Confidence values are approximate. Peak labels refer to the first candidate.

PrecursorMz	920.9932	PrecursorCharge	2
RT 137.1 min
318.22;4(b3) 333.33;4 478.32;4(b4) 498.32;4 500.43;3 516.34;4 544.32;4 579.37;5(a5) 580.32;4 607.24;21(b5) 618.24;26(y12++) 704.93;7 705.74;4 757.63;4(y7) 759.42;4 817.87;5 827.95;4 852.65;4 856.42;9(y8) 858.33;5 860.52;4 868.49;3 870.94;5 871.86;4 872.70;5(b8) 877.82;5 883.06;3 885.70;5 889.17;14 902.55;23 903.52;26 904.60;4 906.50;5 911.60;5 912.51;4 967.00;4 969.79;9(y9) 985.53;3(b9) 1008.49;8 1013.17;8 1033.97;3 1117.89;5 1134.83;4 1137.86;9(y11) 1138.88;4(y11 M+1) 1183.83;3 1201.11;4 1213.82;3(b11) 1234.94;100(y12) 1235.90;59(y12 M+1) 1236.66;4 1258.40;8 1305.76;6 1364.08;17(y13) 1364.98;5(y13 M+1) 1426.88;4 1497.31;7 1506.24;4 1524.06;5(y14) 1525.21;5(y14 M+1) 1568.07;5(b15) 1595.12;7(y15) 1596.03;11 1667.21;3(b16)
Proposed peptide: VM[+15.9949]AC[+57.0215]EPPALVELVAAVR
Probability: 90%
Intensity explained: 56% | Backbone bonds with an ion: 11 of 16 | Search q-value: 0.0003 | Protein: Soluble scavenger receptor cysteine-rich domain-containing protein SSC5D (SSC5D, A1L4H1) | Protein positions: 1482-1498 | Organism: Homo sapiens | Precursor neutral mass: 1839.972 Da

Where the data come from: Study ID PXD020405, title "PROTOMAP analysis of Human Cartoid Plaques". Sampled organism(s): Homo sapiens. Sample conditions: material: carotid atherosclerotic plaque tissue; clinical group: carotid atherosclerosis; method: SDS-PAGE in-gel tryptic digest, label-free LC-MS/MS; fraction: gel band 3. Digestion: trypsin. The data were collected using CID fragmentation. Fragment tolerance: 0.5 m/z.